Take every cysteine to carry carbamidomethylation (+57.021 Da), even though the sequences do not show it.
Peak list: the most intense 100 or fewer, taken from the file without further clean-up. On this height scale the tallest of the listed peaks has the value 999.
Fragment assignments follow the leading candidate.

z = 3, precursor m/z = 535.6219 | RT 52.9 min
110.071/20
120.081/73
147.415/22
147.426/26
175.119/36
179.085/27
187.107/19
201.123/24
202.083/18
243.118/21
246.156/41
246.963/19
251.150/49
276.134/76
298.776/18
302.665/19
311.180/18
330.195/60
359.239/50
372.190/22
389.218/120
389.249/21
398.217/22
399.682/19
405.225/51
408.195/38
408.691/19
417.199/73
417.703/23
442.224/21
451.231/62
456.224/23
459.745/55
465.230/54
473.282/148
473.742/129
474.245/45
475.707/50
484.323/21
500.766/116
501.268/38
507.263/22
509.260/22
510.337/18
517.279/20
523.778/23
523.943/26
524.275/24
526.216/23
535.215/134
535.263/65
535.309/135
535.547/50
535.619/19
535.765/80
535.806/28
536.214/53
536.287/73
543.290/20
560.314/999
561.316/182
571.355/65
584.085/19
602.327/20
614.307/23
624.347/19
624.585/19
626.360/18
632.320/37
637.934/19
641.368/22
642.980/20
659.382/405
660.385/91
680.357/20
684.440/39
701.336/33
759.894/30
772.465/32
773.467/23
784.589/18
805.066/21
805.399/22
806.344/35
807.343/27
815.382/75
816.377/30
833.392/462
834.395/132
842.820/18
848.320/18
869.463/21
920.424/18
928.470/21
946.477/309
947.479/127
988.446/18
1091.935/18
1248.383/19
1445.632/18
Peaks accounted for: 560.314 -> y5, 833.392 -> b7, 659.382 -> y6, 946.477 -> b8, 561.316 -> y5 isotope, 473.282 -> y4, 834.395 -> b7 isotope, 473.742 -> b8++, 947.479 -> b8 isotope, 660.385 -> y6 isotope, 815.382 -> b7-H2O, 417.199 -> b7++, 120.081 -> imm. F, 330.195 -> y6++, 465.230 -> b8-NH3++, 359.239 -> y3, 251.150 -> b2, 474.245 -> b8++ isotope, 246.156 -> y2, 408.195 -> b7-H2O++, 632.320 -> b5, 175.119 -> y1, 701.336 -> b6-H2O, 772.465 -> y7, 773.467 -> y7 isotope, 417.703 -> b7++ isotope, 614.307 -> b5-H2O, 641.368 -> y6-H2O, 805.399 -> a7, 398.217 -> b3, 928.470 -> b8-H2O, 110.071 -> imm. H, 543.290 -> y5-NH3, 680.357 -> b12++, 535.619 -> prec+++, 187.107 -> int(VS), 408.691 -> b7-NH3++, 202.083 -> int(SN)
Sequence: IHFSFSNLVSNIAR
ID confidence: firm, 99%
Elemental formula: C73H113N21O20; Calculated monoisotopic mass: 1603.8471 Da; Bonds covered: 10 of 13; Neutral mass: 1603.844 Da

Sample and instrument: Sample details: run type: standard. Fragmentation: HCD. Source: synthetic peptides.